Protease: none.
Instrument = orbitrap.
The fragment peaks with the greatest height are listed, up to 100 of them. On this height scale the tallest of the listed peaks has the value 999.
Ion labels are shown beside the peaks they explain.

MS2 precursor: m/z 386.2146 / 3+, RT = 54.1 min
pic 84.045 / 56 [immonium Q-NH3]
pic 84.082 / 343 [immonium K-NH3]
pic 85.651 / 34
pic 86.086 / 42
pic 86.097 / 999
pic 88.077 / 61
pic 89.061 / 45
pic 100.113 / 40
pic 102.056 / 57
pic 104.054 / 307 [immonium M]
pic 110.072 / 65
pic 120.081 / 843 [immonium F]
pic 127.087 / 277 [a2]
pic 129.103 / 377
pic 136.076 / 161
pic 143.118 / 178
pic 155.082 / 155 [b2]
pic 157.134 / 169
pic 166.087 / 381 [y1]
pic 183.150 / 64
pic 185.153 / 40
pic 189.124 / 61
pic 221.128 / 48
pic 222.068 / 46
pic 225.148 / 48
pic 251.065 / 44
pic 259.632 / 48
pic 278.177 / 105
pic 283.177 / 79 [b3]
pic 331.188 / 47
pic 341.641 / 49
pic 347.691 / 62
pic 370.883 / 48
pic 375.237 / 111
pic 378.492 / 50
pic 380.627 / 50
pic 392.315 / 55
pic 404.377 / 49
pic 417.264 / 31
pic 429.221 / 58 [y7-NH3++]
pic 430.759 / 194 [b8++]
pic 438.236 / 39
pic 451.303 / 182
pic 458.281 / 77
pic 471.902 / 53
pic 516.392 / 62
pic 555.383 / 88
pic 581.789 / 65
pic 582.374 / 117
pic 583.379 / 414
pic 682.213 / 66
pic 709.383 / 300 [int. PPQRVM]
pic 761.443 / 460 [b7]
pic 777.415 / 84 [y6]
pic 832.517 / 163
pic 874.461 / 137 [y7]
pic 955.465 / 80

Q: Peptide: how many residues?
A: It has 10 residues.

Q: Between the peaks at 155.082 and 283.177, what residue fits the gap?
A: Taking the difference yields 128.095, in agreement with lysine (K), residue mass 128.095.

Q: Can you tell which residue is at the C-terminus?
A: F, phenylalanine.

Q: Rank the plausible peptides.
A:
#1 GPKPPQRVMF | 99%

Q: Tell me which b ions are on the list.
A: b2, b3, b7 and b8.

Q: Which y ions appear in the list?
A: y1, y6 and y7.

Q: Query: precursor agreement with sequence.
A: m/z calculated: 386.2147. Resulting error: -0.3 ppm.